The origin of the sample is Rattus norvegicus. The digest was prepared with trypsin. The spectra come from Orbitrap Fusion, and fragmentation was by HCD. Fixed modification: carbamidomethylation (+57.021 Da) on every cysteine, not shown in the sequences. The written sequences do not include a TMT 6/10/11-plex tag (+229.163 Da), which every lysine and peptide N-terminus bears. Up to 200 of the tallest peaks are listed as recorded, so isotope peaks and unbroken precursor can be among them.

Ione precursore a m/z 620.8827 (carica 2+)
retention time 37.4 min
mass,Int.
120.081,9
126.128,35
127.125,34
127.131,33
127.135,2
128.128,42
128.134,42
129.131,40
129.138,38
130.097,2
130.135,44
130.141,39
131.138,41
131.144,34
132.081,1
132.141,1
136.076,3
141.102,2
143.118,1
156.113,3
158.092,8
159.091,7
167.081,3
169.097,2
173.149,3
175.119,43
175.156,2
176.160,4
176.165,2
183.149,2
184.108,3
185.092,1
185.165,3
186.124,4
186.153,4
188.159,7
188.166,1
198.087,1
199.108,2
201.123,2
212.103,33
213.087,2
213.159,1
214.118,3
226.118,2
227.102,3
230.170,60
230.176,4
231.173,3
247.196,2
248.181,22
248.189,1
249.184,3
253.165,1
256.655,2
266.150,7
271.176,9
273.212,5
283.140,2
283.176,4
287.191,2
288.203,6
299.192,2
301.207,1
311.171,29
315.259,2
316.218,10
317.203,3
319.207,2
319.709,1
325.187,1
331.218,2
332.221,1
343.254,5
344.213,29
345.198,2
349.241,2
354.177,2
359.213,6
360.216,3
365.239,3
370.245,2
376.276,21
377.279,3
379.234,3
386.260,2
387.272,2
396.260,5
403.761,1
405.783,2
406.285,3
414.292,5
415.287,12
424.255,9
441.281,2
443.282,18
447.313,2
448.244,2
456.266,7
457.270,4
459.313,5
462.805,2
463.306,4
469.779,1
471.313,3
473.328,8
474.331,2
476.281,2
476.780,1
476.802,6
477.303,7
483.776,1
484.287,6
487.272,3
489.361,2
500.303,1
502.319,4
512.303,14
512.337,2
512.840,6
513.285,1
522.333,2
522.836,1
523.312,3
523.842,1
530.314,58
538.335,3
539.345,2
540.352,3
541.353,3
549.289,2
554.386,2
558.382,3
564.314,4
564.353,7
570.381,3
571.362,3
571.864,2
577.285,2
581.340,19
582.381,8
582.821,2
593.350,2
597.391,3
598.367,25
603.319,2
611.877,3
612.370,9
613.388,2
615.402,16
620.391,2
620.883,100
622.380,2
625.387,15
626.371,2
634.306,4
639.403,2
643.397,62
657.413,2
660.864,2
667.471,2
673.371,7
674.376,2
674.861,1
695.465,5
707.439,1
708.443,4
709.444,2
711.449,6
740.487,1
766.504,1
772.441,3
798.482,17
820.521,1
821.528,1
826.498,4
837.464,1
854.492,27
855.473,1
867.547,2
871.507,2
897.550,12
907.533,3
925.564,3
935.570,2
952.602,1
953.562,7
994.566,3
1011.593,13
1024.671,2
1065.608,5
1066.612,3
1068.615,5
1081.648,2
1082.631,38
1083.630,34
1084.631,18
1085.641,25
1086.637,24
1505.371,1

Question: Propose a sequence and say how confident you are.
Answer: NVSIPNVLR
Match probability: 99%

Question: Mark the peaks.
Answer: reporter at 126.128, reporter at 127.125, reporter at 127.131, reporter at 127.135, reporter at 128.128, reporter at 128.134, reporter at 129.131, reporter at 129.138, reporter at 130.135, reporter at 130.141, reporter at 131.138, reporter at 131.144, reporter M+1 at 132.141, y(1)-17 at 158.092, y(1) at 175.119, int. PN-28 at 184.108, int. VL-28 at 185.165, int. NV-28 at 186.124, int. SI at 201.123, int. PN at 212.103, int. VL at 213.159, int. NV at 214.118, whole tag at 230.170, whole tag M+1 at 231.173, y(2)-17 at 271.176, y(2) at 288.203, int. PNV at 311.171, a(1) at 316.218, int. IPN at 325.187, b(1) at 344.213, y(3)-17 at 370.245, y(3) at 387.272, a(2) at 415.287, int. IPNV at 424.255, b(2) at 443.282, y(4)-17 at 484.287, a(3) at 502.319, b(3)-18 at 512.303, b(3)-17 at 513.285, b(3) at 530.314, y(5)-17 at 581.340, y(5) at 598.367, precursor-18(2+) at 611.877, precursor-17(2+) at 612.370, a(4) at 615.402, precursor(2+) at 620.883, b(4)-18 at 625.387, b(4)-17 at 626.371, b(4) at 643.397, y(6) at 711.449, y(7) at 798.482, a(6) at 826.498, b(6)-17 at 837.464, b(6) at 854.492, y(8) at 897.550, a(7) at 925.564, b(7) at 953.562

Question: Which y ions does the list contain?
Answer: y1, y2, y3, y5, y6, y7 and y8.

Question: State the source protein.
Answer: N-acyl-phosphatidylethanolamine-hydrolyzing phospholipase D (Napepld, Q769K2), residues 74 to 82.

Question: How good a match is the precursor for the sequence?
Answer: Error +0.5 ppm vs. calculated m/z 620.8824.

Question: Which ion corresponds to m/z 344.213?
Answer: The peak at m/z 344.213 belongs to b(1), i.e. the first residue (N), charge 1+.